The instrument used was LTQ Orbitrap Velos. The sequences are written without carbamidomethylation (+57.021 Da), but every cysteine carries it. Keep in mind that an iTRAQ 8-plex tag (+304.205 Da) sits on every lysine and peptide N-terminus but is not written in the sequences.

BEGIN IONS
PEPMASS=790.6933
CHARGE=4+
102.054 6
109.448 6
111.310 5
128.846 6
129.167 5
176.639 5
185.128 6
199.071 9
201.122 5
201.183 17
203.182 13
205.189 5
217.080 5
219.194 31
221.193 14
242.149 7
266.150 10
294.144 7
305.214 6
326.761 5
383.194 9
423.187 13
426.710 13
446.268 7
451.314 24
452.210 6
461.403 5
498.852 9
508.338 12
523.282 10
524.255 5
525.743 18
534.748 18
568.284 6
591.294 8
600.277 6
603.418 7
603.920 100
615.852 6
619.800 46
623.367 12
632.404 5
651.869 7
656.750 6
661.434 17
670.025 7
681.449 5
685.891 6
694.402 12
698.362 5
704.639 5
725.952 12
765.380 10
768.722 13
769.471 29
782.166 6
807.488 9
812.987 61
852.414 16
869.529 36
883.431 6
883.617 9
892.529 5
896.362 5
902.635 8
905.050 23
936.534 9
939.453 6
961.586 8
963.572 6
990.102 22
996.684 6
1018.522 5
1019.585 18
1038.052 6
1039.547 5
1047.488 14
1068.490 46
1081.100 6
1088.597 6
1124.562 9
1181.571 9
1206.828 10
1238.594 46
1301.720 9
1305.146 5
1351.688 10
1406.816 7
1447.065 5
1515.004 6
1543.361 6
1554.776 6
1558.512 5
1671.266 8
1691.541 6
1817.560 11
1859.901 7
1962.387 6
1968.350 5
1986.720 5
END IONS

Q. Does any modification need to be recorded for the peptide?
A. Yes, the following: oxidation on M2.

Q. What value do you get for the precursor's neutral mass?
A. Mass (neutral) 3158.744 Da, computed as (m/z − 1.00728) × 4.

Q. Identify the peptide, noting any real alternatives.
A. AM(ox)QNSSELGLALSSEDPLLKK, high, 99%

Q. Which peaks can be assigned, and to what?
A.
102.054 immonium E
185.128 int LA
199.071 int SE-H2O
201.122 int LS
217.080 int SE
242.149 int GLA
305.214 cleaved tag
451.314 y1+
498.852 y3++
523.282 b2+
603.920 y5++
661.434 y6++
725.952 y7++
765.380 b4+
769.471 y8++
812.987 y9++
852.414 b5+
869.529 y10++
883.617 y2+
905.050 y11++
939.453 b6+
961.586 y12++
990.102 y13++
1068.490 b7+
1181.571 b8+
1206.828 y5+
1238.594 b9+
1351.688 b10+

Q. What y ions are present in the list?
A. y1, y2, y3, y5, y6, y7, y8, y9, y10, y11, y12 and y13.

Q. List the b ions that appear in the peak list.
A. b2, b4, b5, b6, b7, b8, b9 and b10.

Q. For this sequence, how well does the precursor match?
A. Calculated m/z 790.6979 implies an error of -5.8 ppm.

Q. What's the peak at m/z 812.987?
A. m/z: 812.987 | Ion: y9++ | Description: the last 9 residues (SSEDPLLKK), charge 2+